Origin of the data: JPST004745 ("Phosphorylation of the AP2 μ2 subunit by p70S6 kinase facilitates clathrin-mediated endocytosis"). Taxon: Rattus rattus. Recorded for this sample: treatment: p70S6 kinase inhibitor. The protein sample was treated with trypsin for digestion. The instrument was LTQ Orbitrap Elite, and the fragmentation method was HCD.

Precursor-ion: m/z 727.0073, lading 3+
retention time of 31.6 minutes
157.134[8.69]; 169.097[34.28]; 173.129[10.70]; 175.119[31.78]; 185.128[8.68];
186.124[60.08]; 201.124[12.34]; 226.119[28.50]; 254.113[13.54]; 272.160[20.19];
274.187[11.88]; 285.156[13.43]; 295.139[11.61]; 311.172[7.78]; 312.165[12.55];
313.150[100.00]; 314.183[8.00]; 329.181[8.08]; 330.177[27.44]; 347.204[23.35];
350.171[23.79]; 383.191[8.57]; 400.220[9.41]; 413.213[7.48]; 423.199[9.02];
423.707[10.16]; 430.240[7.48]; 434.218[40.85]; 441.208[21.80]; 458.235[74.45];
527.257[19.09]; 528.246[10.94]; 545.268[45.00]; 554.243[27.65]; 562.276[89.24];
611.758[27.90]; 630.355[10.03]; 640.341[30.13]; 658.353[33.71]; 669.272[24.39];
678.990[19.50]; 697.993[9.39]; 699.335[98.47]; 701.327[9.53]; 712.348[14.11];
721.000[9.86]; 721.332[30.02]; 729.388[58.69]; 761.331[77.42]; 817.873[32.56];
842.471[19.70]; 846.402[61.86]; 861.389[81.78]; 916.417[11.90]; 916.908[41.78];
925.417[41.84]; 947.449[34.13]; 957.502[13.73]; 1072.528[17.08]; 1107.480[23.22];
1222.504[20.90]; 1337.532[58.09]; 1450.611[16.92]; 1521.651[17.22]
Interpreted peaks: int IA-CO at 157.134; int SI-CO at 173.129; y1 at 175.119; int IA at 185.128; int GK at 186.124; int SI at 201.124; int SIA at 272.160; y2 at 274.187; int QSI-H2O at 311.172; b3-H2O at 312.165; b3-NH3 at 313.150; int GKQ at 314.183; int QSI at 329.181; b3 at 330.177; y5++ at 350.171; int QSIA at 400.220; y6++ at 423.707; a4 at 430.240; y3 at 434.218; b4-NH3 at 441.208; b4 at 458.235; b5-H2O at 527.257; b5 at 545.268; y8++ at 554.243; y4 at 562.276; y9++ at 611.758; a6 at 630.355; b6-H2O at 640.341; b6 at 658.353; y10++ at 669.272; y17+++ at 678.990; y5 at 699.335; p-H2O+++ at 721.000; p-NH3+++ at 721.332; b7 at 729.388; y12++ at 761.331; y13++ at 817.873; b8 at 842.471; y6 at 846.402; y14++ at 861.389; y15-H2O++ at 916.417; y15-NH3++ at 916.908; y15++ at 925.417; y7 at 947.449; b9 at 957.502; b10 at 1072.528; y8 at 1107.480; y9 at 1222.504; y10 at 1337.532; y11 at 1450.611; y12 at 1521.651
Likeliest peptide: (+57.02)-SGKQSIAIDDC(+57.02)TFHQC(+57.02)VR
Probability: 0.55
Other contenders: SGK(+57.02)QSIAIDDC(+57.02)TFHQC(+57.02)VR (0.20)
These differ only in where the modification sits.
Measured neutral mass: 2178.000 Da